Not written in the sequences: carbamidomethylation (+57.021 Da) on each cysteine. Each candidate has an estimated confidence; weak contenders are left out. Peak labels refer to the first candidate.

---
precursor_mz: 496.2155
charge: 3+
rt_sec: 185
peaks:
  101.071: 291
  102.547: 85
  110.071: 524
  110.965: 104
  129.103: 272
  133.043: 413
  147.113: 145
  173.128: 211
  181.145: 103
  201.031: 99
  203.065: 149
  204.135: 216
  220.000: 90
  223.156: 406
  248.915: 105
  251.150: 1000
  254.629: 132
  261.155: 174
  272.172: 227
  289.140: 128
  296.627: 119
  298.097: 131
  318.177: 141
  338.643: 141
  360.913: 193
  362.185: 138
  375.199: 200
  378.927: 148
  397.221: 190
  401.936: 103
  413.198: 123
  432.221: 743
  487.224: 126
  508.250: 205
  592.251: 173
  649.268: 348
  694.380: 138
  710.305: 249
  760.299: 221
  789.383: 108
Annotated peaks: 147.113 = y1 +K | 204.135 = y2 +G | 261.155 = y3 +G | 318.177 = y4 +G | 375.199 = y5 +G | 432.221 = y6 +G | 592.251 = y7 +C | 296.627 = y7 2+ | 649.268 = y8 +G | 251.150 = b2 +HI | 508.250 = b4 +EQ | 254.629 = b4 2+ | 710.305 = b6 +SD | 129.103 = y1-H2O | 760.299 = y9-NH3 | 362.185 = b3-H2O | 289.140 = b5-H2O 2+ | 223.156 = a2 | 203.065 = int(SD) | 101.071 = immonium Q | 110.071 = immonium H | 133.043 = immonium C(cam)
Putative IDs:
1. HIEQSDQGCGGGGGK [high]
Elemental formula: C57H91N21O24S
Monoisotopic mass: 1485.6267 Da
Precursor mass error: -1.3 ppm
Explained intensity: 72%
Cleavages seen: 11 of 14
Source protein: Complement C5 isoform X1 (c5, A0A1S3PRG9)
Protein positions: 630-644
Observed mass: 1485.625 Da
Residues whose order the peaks leave open: H1-I2, E3-Q4, S5-D6

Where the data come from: Source organism: Salmo salar. Sample details: material: blood serum. The proteins were cleaved with trypsin. MS/MS on Q Exactive, fragmentation by HCD.